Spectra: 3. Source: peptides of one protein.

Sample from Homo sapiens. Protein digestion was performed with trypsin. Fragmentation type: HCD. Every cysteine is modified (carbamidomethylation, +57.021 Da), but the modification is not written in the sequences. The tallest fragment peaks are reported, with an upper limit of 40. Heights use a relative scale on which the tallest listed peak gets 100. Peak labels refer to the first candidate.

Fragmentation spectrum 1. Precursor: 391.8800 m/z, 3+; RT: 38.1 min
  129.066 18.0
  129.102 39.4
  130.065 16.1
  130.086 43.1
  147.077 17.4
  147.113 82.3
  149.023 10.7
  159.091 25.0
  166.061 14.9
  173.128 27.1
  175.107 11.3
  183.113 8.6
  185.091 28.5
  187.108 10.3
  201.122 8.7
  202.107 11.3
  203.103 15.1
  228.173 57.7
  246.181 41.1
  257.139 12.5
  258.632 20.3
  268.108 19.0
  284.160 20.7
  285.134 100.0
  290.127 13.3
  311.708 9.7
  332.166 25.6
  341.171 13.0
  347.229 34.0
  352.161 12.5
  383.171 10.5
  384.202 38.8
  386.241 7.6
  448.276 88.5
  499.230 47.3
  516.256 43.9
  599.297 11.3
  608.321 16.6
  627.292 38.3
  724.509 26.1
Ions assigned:
- y1-H2O, 129.102
- y1-NH3, 130.086
- y1, 147.113
- int. VT-CO, 173.128
- int. TT-CO, 175.107
- int. VT-H2O, 183.113
- int. TT-H2O, 185.091
- int. VT, 201.122
- int. TT, 203.103
- y2-H2O, 228.173
- y2, 246.181
- a2, 257.139
- b2, 285.134
- y3, 347.229
- int. HVD, 352.161
- b3, 384.202
- y4, 448.276
- b4, 499.230
- a5, 599.297
- b5, 627.292
Best match: FHVDQVTTVK (0.99)

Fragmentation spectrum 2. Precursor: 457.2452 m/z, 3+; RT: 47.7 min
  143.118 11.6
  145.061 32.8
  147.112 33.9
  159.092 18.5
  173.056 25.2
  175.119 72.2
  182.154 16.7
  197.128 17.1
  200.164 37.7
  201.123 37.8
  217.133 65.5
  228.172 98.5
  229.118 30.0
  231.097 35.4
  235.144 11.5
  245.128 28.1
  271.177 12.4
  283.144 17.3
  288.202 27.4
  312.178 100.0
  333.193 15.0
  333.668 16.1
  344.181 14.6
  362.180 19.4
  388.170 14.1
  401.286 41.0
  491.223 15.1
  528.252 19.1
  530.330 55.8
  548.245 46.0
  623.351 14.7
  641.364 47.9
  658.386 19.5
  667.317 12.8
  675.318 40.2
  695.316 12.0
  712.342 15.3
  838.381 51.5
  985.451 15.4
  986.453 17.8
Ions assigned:
- y1, 175.119
- y2-NH3, 271.177
- y2, 288.202
- b3-NH3, 362.180
- y3, 401.286
- b4-NH3, 491.223
- y4, 530.330
- b5-NH3, 548.245
- y5-NH3, 641.364
- y5, 658.386
- b6-NH3, 695.316
- b6, 712.342
Best match: QIHEGFQELLR (0.99)

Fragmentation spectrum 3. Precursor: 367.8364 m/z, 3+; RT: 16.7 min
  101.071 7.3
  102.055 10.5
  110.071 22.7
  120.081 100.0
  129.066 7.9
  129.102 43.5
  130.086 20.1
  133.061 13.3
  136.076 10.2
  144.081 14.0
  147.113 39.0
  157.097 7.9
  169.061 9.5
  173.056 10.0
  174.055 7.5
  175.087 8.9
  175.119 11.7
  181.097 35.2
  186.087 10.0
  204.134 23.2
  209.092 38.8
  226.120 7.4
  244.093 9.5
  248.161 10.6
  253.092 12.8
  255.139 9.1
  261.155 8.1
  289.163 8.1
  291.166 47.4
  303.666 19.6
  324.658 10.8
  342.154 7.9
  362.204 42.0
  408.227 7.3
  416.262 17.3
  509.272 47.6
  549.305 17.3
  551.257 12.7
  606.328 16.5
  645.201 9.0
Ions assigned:
- immonium Q, 101.071
- immonium H, 110.071
- immonium F, 120.081
- y1-H2O, 129.102
- y1-NH3, 130.086
- y1, 147.113
- b2, 244.093
- y4²⁺, 255.139
- y2, 261.155
- y5²⁺, 303.666
- y3, 408.227
- y4, 509.272
- y5, 606.328
Best match: DQDHPTFNK (0.99)

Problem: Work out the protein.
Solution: Alpha-1-antitrypsin (SERPINA1, P01009).

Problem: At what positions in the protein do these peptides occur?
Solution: DQDHPTFNK (41-49), QIHEGFQELLR (115-125), FHVDQVTTVK (232-241).

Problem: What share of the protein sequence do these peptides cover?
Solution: They cover 30 of 418 residues (7%).